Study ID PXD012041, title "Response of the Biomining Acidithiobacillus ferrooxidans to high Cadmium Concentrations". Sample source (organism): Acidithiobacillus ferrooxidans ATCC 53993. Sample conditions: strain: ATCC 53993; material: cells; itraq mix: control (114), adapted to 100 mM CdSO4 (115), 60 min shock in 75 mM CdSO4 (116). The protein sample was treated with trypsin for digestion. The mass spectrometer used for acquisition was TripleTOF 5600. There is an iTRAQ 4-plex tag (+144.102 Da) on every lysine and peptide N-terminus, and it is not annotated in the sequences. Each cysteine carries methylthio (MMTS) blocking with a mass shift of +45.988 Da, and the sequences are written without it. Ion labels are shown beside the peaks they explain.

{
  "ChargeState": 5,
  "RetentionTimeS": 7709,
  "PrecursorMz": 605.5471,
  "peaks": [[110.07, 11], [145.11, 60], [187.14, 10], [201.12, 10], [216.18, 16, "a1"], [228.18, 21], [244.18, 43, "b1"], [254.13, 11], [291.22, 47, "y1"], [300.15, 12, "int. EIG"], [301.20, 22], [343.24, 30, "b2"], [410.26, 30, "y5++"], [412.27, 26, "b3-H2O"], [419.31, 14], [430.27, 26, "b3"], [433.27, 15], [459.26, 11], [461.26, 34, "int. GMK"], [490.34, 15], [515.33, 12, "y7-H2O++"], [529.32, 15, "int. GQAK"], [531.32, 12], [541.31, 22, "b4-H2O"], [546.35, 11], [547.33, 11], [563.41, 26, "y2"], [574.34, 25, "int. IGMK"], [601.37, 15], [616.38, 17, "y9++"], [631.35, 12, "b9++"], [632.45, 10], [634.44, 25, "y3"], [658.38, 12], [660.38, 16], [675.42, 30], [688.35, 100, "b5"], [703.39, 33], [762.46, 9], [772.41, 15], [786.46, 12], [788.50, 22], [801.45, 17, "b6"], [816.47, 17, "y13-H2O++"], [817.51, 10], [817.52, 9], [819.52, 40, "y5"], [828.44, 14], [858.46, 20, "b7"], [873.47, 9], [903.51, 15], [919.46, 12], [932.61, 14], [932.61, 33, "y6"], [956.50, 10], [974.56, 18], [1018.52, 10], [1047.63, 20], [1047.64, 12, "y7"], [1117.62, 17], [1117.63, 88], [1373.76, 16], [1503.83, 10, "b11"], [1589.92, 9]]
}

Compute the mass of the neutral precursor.
3022.699 Da, from (m/z − 1.00728) × 5.

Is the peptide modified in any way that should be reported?
No.

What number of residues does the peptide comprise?
23 residues.

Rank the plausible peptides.
VVSEEIGMKLESTTLADLGQAKK (confidence 99%)

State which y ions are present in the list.
y1, y2, y3, y5, y6, y7 and y9.

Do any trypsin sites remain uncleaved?
Yes, 2; the enzyme did not cut after K9 and K22.

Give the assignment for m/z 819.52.
The peak at m/z 819.52 belongs to y5, i.e. the last 5 residues (GQAKK), charge 1+.